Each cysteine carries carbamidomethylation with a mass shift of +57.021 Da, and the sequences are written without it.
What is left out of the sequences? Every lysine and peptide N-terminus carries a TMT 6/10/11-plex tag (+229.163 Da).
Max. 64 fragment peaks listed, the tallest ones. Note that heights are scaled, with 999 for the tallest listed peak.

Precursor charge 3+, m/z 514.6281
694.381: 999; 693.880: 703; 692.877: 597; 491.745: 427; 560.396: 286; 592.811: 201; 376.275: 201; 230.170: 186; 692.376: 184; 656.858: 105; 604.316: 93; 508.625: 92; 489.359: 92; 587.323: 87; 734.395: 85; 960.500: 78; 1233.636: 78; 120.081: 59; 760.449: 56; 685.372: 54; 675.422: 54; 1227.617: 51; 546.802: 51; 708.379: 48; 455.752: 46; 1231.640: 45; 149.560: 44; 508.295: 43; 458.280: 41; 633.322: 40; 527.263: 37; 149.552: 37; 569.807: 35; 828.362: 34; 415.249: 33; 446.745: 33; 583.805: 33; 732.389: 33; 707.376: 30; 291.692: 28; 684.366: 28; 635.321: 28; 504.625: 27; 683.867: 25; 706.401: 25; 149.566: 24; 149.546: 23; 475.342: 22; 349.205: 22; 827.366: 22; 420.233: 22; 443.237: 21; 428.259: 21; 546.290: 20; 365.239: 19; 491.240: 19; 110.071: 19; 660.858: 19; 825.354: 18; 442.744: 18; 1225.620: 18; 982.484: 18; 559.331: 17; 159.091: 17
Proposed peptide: GQMSVLDALK with a sodium ion in place of a proton (+21.982 Da); the site is not settled - 0.40
Precursor neutral mass: 1540.862 Da
Assigned peaks: 230.17 cleaved tag; 349.21 y4(2+); 376.28 y1; 415.25 b2; 489.36 y2; 508.63 p-H2O(3+); 546.29 b3; 560.40 y3; 633.32 b4; 732.39 b5; 982.48 b7

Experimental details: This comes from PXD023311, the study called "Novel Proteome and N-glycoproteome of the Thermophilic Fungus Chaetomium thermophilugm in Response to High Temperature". This sample is of Thermochaetoides thermophila origin. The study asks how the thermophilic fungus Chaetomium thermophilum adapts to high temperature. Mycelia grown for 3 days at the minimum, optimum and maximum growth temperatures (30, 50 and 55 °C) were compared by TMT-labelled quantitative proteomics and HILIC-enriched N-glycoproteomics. Enzyme: trypsin. Fragment spectra were generated by HCD and measured on Q Exactive Plus.